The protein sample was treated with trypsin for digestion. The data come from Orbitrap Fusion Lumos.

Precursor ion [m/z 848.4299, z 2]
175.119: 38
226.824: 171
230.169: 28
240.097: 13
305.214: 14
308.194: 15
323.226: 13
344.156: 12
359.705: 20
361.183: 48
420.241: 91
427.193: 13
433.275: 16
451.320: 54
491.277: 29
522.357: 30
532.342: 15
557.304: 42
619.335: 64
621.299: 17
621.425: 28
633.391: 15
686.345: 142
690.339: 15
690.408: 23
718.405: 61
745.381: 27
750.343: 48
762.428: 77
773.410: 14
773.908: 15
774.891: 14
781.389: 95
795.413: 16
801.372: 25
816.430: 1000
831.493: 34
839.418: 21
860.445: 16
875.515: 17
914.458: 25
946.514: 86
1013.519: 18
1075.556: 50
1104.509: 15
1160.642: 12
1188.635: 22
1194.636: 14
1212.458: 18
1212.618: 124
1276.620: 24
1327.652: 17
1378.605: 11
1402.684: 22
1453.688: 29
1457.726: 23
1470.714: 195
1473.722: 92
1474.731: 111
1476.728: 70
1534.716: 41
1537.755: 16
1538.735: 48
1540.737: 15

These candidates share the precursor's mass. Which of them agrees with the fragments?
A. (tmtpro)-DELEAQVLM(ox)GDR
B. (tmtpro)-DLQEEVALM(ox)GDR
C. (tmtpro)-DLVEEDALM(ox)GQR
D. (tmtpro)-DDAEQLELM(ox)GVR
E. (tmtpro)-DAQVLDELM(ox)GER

E: (tmtpro)-DAQVLDELM(ox)GER.

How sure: confident
Assigned peaks: 175.119 -> y1, 305.214 -> cleaved tag, 344.156 -> y3-NH3, 361.183 -> y3, 420.241 -> b1, 491.277 -> b2, 557.304 -> y5-CH4SO, 619.335 -> b3, 621.299 -> y5, 686.345 -> y6-CH4SO, 690.408 -> a4, 718.405 -> b4, 750.343 -> y6, 801.372 -> y7-CH4SO, 816.430 -> parent-CH4SO²⁺, 831.493 -> b5, 839.418 -> parent-H2O²⁺, 914.458 -> y8-CH4SO, 946.514 -> b6, 1013.519 -> y9-CH4SO, 1075.556 -> b7, 1160.642 -> a8, 1188.635 -> b8, 1212.618 -> y11-CH4SO, 1276.620 -> y11